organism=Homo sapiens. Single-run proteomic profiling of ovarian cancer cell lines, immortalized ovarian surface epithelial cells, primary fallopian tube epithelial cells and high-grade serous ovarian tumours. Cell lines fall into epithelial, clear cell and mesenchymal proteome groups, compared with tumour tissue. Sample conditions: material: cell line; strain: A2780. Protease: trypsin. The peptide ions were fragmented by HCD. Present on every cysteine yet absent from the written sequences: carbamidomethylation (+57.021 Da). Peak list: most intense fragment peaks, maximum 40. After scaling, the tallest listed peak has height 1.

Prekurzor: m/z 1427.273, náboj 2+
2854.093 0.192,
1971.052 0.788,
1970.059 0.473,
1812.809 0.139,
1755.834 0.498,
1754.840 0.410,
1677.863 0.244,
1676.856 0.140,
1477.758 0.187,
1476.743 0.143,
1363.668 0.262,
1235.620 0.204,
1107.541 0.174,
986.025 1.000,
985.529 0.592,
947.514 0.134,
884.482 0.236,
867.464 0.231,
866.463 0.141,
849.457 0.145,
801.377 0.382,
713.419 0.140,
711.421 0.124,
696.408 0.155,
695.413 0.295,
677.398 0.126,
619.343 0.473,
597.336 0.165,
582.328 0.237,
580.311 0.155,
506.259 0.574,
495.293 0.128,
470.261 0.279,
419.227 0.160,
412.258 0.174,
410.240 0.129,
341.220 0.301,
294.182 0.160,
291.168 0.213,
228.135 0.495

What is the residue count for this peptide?
The peptide is 27 residues long.

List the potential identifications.
VQLATSIGNPPVSLLQQCTNILSQGSK
Certainty: firm

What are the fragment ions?
ion	m/z
b2	228.135
y3	291.168
int. PPV	294.182
b3	341.220
b4	412.258
y4	419.227
b5-H2O	495.293
y5	506.259
b6-H2O	582.328
y6	619.343
b7-H2O	695.413
b7	713.419
b9-H2O	866.463
b9-NH3	867.464
b9	884.482
y9	947.514
y18 2+	985.529
y18 2+ iso1	986.025
y10	1107.541
y11	1235.620
y12	1363.668
y13	1476.743
y13 iso1	1477.758
y15	1676.856
y15 iso1	1677.863
y18	1970.059
y18 iso1	1971.052

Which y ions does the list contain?
y3, y4, y5, y6, y9, y10, y11, y12, y13, y15 and y18.

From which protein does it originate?
General vesicular transport factor p115 (USO1, O60763), residues 461 to 487.

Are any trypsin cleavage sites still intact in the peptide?
None.

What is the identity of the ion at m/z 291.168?
The ion at m/z 291.168 is y3, corresponding to the last 3 residues (GSK), charge 1+.